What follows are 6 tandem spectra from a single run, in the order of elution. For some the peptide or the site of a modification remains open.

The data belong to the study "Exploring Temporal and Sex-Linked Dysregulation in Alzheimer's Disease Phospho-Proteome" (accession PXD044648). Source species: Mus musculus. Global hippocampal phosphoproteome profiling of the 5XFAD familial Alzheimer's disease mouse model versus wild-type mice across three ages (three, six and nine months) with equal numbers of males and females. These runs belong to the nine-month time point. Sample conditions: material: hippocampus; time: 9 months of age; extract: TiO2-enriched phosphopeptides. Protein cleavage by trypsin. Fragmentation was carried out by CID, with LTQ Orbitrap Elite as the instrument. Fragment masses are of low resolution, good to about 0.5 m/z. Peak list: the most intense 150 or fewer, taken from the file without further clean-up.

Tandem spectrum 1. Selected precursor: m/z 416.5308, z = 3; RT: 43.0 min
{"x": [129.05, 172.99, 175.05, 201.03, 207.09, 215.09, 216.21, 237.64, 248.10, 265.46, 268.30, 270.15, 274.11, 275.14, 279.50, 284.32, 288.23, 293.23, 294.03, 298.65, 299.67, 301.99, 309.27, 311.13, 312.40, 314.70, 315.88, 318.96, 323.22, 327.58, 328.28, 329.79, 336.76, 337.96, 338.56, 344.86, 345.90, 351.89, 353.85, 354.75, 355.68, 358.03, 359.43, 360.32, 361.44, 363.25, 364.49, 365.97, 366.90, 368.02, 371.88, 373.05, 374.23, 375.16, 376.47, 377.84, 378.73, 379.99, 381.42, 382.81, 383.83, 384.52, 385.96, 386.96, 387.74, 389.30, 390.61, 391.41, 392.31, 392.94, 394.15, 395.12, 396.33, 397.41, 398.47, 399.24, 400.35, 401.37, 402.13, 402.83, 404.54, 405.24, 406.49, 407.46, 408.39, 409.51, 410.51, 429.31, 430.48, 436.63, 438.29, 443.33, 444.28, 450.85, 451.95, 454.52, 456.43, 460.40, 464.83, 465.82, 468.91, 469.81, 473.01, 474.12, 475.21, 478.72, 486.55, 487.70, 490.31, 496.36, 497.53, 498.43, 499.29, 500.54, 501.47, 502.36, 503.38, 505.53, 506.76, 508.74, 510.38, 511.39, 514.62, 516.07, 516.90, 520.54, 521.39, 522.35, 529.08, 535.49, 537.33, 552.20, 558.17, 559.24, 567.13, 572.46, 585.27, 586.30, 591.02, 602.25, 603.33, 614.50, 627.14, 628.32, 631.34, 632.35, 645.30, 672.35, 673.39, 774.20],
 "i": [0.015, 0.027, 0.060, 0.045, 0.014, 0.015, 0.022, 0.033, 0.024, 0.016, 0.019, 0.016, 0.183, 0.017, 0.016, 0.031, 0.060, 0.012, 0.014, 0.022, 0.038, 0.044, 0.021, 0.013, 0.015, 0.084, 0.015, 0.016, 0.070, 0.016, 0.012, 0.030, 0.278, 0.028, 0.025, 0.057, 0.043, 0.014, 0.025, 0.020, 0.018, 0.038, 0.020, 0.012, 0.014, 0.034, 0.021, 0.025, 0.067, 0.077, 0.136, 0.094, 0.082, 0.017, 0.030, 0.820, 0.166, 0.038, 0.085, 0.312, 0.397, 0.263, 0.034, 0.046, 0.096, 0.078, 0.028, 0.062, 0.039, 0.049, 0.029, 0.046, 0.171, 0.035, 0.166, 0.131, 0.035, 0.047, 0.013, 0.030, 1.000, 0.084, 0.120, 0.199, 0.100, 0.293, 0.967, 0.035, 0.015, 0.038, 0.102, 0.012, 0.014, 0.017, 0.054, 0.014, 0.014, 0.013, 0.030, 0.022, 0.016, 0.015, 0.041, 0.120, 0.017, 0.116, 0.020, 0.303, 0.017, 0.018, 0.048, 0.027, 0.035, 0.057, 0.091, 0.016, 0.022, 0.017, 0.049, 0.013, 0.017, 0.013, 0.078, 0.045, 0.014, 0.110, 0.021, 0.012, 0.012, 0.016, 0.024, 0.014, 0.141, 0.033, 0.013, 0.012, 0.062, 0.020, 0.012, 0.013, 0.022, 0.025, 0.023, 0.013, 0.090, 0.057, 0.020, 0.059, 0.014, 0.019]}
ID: RSYAS(+79.97)ETVVR
Certainty: 65%
Could also be: RSY(+79.97)ASETVVR 20%; RS(+79.97)YASETVVR 15%
Ion assignments for the first candidate:
m/z 175.05: y1+
m/z 274.11: y2+
m/z 474.12: y4+
m/z 603.33: y5+
m/z 387.74: b6++
m/z 438.29: b7++
m/z 487.70: b8++
m/z 672.35: y6-H3PO4+
m/z 336.76: y6-H3PO4++
m/z 338.56: b6-H3PO4++
m/z 478.72: b8-H2O++
m/z 383.83: p-H3PO4+++
m/z 410.51: p-H2O+++
m/z 475.21: y4+ M+1
m/z 673.39: y6-H3PO4+ M+1

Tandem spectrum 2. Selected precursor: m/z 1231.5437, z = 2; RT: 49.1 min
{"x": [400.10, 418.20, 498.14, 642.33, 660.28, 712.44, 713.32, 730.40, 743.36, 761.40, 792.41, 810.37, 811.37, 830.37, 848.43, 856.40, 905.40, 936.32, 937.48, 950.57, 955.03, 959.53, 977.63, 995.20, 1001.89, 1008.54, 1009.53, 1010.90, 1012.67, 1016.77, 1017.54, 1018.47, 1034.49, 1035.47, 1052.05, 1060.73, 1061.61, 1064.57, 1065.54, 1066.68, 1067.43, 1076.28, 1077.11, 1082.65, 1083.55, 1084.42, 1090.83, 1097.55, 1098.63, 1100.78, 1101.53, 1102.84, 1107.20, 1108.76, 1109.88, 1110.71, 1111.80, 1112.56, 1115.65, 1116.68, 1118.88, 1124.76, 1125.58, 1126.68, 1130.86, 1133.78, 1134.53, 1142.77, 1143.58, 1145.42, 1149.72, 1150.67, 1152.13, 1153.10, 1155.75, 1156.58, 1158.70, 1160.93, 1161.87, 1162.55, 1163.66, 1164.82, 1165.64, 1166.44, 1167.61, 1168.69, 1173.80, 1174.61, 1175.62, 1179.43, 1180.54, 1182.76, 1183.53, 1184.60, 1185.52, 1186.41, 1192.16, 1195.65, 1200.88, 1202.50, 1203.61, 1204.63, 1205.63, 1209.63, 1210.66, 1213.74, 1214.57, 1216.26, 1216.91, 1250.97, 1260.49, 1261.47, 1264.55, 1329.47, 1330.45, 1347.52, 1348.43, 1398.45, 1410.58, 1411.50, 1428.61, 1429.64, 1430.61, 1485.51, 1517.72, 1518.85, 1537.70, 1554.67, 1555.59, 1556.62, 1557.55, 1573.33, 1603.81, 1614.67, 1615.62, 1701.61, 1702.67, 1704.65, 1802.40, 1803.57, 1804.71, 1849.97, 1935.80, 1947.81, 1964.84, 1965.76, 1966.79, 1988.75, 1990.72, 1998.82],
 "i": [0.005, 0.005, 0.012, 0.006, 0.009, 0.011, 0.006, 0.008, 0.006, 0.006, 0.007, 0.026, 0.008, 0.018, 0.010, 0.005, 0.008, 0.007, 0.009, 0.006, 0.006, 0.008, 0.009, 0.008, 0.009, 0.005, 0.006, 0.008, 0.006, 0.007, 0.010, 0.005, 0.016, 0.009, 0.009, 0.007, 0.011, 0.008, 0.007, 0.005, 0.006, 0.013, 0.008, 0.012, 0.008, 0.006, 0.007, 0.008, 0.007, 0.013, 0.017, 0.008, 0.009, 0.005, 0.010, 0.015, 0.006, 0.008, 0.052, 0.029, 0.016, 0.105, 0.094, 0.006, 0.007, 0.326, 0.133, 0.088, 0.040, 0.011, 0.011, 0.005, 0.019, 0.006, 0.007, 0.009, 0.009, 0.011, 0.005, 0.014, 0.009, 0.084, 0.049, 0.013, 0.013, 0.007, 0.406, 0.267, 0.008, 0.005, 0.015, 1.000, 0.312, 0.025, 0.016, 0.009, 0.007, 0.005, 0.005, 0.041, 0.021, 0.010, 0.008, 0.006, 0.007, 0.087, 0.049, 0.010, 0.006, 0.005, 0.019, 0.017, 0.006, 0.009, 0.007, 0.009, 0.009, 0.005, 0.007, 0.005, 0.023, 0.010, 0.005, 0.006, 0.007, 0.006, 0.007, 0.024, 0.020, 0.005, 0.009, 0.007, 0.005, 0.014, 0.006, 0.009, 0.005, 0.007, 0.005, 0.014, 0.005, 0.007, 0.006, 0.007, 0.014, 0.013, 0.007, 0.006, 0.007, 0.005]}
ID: DKTESVTSGPLSPEGS(+79.97)PSKS(+79.97)PSK
Certainty: 65%
Could also be: DKTESVTSGPLSPEGS(+79.97)PSKSPS(+79.97)K 20%
Ion assignments for the first candidate:
m/z 810.37: y7+
m/z 1173.80: y22++
m/z 1115.65: b11+
m/z 1202.50: b12+
m/z 1428.61: b14+
m/z 1124.76: y22-H3PO4++
m/z 1164.82: y22-H2O++
m/z 1554.67: b16-H3PO4+
m/z 1182.76: p-H3PO4++
m/z 811.37: y7+ M+1
m/z 1116.68: b11+ M+1
m/z 1203.61: b12+ M+1
m/z 1429.64: b14+ M+1
m/z 1555.59: b16-H3PO4+ M+1

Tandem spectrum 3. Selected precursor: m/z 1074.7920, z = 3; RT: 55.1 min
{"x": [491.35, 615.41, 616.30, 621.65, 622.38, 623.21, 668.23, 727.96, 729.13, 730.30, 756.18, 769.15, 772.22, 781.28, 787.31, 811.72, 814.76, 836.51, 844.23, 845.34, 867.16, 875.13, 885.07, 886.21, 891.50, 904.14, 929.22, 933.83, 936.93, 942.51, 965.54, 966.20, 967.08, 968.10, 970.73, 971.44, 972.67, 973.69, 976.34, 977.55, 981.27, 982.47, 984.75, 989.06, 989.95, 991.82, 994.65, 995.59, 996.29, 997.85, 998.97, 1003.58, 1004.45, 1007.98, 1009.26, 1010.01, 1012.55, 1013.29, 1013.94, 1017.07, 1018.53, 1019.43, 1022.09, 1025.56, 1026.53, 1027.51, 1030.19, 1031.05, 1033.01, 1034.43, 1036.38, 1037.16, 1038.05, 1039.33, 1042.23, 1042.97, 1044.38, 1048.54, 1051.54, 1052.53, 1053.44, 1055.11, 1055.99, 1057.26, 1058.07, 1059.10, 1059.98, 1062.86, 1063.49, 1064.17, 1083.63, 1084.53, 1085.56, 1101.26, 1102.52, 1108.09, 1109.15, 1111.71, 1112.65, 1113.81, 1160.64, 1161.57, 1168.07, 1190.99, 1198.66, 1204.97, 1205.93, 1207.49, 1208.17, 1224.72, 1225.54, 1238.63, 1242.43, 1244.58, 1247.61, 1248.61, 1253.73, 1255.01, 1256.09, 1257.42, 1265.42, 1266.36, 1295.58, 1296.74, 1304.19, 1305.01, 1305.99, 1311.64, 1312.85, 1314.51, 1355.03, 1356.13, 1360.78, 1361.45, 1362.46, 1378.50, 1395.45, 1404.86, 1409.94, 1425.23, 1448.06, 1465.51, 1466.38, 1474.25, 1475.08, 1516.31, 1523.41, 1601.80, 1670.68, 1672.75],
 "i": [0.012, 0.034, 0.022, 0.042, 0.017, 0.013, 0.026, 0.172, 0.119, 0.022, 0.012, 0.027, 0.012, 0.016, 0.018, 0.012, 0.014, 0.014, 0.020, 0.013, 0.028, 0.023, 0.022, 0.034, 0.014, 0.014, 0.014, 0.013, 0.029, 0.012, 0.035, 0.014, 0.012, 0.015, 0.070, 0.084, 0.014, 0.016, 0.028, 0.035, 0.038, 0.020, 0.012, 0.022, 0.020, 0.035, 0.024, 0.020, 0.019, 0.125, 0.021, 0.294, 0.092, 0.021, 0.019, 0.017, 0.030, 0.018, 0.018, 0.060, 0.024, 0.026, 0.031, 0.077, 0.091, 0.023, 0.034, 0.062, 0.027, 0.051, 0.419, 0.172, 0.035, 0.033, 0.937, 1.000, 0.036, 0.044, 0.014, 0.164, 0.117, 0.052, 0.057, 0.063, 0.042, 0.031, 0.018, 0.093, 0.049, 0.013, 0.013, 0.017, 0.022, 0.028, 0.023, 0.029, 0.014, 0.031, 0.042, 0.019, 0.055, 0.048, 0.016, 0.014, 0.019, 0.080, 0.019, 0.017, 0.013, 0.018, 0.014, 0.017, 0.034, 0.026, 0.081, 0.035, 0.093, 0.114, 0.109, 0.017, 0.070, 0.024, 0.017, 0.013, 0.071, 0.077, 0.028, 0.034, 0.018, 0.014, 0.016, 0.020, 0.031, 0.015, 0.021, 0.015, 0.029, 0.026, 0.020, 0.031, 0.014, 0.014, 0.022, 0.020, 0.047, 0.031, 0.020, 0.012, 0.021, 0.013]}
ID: VDNSSLTGESEPQTRS(+79.97)PDC(+57.02)THDNPLETR
Certainty: 90%
Could also be: VDNSSLTGESEPQT(+79.97)RSPDC(+57.02)THDNPLETR 5%
PTMs: phosphorylation on S16 and carbamidomethylation on C19; Stretches of unproven order: V1-T7, G8-E9, S10-E11, P12-S16, P17-D18, C19-D22, P24-E26, T27-R28
Ion assignments for the first candidate:
m/z 615.41: y5+
m/z 1242.43: y10+
m/z 727.96: y12++
m/z 1052.53: y17++
m/z 1160.64: y19++
m/z 1253.73: y21++
m/z 1247.61: b22++
m/z 1474.25: b26++
m/z 1204.97: y21-H3PO4++
m/z 1255.01: y22-H3PO4++
m/z 1311.64: y23-H3PO4++
m/z 1670.68: b16-H3PO4+
m/z 1022.09: b19-H3PO4++
m/z 1425.23: b26-H3PO4++
m/z 1003.58: y17-H3PO4++ or y26+++
m/z 1042.23: p-H3PO4+++

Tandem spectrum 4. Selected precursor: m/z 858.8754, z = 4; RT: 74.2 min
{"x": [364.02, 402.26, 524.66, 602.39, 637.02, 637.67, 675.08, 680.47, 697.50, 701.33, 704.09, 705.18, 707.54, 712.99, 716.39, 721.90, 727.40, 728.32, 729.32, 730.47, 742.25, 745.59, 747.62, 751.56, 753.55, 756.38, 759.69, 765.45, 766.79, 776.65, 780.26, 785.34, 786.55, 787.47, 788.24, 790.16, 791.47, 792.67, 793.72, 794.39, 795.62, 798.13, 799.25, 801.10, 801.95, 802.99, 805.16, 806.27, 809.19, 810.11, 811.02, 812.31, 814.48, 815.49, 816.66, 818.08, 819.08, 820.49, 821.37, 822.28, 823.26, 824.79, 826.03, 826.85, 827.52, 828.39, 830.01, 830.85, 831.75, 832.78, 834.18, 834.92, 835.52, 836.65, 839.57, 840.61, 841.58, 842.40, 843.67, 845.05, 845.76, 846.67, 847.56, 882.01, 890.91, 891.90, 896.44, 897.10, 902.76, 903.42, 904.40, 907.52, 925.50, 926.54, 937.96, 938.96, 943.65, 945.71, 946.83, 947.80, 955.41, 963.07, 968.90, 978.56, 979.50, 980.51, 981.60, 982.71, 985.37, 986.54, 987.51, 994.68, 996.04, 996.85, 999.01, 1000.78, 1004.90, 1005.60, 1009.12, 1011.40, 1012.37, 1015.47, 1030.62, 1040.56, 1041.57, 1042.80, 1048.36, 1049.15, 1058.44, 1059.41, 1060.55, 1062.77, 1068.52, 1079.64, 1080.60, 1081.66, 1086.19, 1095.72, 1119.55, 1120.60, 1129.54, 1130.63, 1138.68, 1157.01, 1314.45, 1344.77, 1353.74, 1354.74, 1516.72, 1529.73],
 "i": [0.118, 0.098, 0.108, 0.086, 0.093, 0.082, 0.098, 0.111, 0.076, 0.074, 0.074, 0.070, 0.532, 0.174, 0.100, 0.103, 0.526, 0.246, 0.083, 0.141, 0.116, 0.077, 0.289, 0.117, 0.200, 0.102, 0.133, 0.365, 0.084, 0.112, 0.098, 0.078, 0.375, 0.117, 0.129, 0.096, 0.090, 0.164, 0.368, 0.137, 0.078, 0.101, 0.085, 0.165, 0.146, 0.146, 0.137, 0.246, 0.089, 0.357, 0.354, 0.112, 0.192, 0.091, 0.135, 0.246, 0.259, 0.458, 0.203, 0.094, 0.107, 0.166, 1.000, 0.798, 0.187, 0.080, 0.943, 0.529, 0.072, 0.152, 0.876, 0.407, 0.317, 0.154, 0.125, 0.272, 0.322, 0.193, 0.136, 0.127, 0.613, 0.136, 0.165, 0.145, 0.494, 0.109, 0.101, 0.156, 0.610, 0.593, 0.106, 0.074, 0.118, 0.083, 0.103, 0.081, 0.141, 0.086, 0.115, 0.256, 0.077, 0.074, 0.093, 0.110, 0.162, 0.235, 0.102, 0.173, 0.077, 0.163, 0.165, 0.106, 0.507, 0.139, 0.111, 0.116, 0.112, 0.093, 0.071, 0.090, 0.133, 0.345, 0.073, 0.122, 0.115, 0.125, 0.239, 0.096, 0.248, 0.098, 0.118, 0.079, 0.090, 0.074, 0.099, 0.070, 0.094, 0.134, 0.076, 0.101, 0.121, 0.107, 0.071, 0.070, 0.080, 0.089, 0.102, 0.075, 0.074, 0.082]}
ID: LDGETAS(+79.97)DSES(+79.97)RAETAPLPTSVDDTPEVLNR
Certainty: 25%
Could also be: LDGETAS(+79.97)DS(+79.97)ESRAETAPLPTSVDDTPEVLNR 15%; LDGET(+79.97)ASDSES(+79.97)RAETAPLPTSVDDTPEVLNR 15%; LDGET(+79.97)ASDS(+79.97)ESRAETAPLPTSVDDTPEVLNR 10%
Ion assignments for the first candidate:
m/z 402.26: y3+
m/z 727.40: y6+
m/z 1058.44: y9+
m/z 890.91: b16++
m/z 996.04: b18++
m/z 1138.68: b21++
m/z 1353.74: b25++
m/z 806.27: b15-H3PO4++
m/z 943.65: y8+ or y25-H2O+++
m/z 834.18: p-H3PO4++++
m/z 728.32: y6+ M+1
m/z 1059.41: y9+ M+1

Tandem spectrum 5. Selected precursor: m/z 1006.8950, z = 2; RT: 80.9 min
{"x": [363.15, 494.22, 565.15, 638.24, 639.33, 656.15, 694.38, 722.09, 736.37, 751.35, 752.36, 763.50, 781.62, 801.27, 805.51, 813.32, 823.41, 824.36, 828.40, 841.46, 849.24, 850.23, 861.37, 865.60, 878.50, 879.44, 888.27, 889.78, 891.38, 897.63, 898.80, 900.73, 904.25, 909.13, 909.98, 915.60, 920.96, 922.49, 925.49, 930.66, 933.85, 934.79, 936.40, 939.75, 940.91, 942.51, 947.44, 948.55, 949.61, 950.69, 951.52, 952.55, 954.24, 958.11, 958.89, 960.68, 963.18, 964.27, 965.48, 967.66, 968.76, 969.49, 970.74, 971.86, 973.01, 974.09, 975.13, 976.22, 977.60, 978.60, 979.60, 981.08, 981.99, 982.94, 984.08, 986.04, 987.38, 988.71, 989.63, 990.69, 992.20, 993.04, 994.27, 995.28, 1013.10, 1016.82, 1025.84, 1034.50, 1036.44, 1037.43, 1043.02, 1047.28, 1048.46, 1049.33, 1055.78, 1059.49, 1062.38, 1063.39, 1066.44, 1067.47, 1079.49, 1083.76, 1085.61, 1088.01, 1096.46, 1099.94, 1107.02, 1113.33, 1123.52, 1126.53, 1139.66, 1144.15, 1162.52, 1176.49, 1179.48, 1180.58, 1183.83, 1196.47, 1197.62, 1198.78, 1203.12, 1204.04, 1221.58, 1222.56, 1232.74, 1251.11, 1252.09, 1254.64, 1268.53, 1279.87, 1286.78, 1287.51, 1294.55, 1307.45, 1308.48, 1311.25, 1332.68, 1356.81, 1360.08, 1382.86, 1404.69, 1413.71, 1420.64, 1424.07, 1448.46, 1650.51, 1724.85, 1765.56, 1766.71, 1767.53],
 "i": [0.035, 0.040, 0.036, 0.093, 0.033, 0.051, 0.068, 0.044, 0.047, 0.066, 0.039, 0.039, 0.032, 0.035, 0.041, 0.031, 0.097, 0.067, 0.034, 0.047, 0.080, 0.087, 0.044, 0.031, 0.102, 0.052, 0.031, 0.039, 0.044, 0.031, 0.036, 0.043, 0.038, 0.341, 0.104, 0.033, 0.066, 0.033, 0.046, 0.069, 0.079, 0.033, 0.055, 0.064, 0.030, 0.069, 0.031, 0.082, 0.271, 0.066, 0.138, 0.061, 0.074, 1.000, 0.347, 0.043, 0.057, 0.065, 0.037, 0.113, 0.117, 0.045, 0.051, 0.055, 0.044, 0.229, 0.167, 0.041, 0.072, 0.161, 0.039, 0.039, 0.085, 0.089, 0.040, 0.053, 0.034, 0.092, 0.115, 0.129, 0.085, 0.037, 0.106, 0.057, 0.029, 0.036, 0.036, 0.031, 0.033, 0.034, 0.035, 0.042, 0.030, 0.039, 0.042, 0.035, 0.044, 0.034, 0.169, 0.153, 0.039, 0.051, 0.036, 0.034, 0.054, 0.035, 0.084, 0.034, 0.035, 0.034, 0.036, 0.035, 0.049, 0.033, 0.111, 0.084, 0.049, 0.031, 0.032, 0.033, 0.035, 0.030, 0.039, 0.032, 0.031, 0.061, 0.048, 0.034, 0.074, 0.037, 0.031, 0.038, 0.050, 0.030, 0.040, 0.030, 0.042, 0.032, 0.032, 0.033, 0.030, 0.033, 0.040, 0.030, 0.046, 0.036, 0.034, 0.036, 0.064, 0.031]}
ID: SEALS(+79.97)S(+79.97)VLDQEEAMDTK
Certainty: 45%
Could also be: S(+79.97)EALSS(+79.97)VLDQEEAMDTK 30%; S(+79.97)EALS(+79.97)SVLDQEEAMDTK 20%
Ion assignments for the first candidate:
m/z 363.15: y3+
m/z 494.22: y4+
m/z 565.15: y5+
m/z 694.38: y6+
m/z 823.41: y7+
m/z 951.52: y8+
m/z 1066.44: y9+
m/z 1179.48: y10+
m/z 947.44: b8+
m/z 1062.38: b9+
m/z 1448.46: b12+
m/z 1650.51: b14+
m/z 1765.56: b15+
m/z 850.23: y15-H3PO4++
m/z 736.37: b7-H3PO4+
m/z 1221.58: b11-H3PO4+
m/z 958.11: p-H3PO4++
m/z 824.36: y7+ M+1
m/z 952.55: y8+ M+1
m/z 1063.39: b9+ M+1
m/z 1180.58: y10+ M+1
m/z 1222.56: b11-H3PO4+ M+1

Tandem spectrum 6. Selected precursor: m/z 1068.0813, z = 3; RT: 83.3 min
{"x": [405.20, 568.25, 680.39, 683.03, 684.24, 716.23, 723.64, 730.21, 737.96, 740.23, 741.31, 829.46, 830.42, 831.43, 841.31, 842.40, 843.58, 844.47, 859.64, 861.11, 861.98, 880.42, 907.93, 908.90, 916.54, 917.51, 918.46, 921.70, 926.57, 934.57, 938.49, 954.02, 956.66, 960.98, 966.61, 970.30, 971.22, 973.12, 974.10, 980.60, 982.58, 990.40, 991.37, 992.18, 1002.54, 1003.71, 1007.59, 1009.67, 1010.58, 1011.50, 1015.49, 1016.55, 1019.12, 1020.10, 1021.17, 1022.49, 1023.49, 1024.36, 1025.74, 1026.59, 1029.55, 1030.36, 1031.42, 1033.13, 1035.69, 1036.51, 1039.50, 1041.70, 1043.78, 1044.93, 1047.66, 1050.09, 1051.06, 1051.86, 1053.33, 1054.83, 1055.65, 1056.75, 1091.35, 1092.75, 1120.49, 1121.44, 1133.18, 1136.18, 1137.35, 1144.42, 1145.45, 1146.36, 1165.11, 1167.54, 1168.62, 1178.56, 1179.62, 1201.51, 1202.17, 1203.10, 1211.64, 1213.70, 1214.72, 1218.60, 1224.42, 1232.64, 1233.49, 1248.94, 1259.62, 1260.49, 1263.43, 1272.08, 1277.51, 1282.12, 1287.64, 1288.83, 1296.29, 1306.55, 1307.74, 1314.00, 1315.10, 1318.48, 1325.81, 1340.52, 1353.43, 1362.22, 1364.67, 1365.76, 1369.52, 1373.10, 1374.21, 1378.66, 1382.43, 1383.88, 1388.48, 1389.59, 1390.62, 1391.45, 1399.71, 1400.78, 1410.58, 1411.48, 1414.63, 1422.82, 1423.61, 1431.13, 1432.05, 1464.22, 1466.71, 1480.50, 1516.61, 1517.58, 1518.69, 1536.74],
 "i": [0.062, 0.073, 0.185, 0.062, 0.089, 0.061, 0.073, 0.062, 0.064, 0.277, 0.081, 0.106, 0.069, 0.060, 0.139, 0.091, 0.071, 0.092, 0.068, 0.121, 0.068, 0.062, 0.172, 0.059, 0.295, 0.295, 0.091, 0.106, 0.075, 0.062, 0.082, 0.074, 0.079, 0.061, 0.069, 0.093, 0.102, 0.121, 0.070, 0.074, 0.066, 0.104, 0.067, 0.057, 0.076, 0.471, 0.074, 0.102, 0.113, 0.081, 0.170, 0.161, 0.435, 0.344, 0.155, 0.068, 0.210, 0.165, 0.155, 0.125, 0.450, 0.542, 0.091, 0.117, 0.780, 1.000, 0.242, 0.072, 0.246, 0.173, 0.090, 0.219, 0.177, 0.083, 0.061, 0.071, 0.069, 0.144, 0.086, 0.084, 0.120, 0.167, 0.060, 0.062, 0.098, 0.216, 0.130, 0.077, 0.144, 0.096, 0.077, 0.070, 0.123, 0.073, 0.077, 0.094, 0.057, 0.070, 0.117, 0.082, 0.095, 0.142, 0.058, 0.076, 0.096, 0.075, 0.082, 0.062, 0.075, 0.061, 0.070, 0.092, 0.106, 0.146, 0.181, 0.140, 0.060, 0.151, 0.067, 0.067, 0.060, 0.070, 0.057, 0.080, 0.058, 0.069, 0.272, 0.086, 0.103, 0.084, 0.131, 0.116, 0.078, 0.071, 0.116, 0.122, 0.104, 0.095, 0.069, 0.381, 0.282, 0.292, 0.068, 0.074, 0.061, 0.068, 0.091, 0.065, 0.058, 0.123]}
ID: (-17.03)-QGVDDIEKFEDEGAGFEESS(+79.97)ETGDYEEK
Certainty: 70%
Could also be: (-17.03)-QGVDDIEKFEDEGAGFEES(+79.97)SETGDYEEK 25%
Ion assignments for the first candidate:
m/z 405.20: y3+
m/z 568.25: y4+
m/z 841.31: y7+
m/z 970.30: y8+
m/z 1137.35: y9+
m/z 1224.42: y10+
m/z 1353.43: y11+
m/z 907.93: y16++
m/z 1030.36: y18++
m/z 1410.58: y24++
m/z 1015.49: b9+
m/z 1144.42: b10+
m/z 1259.62: b11+
m/z 1388.48: b12+
m/z 1516.61: b14+
m/z 861.11: b16++
m/z 1399.71: b25++
m/z 1039.50: y9-H3PO4+
m/z 1211.64: b23-H3PO4++
m/z 740.23: y6+ or b7+
m/z 1035.69: p-H3PO4+++
m/z 842.40: y7+ M+1
m/z 1145.45: b10+ M+1
m/z 1389.59: b12+ M+1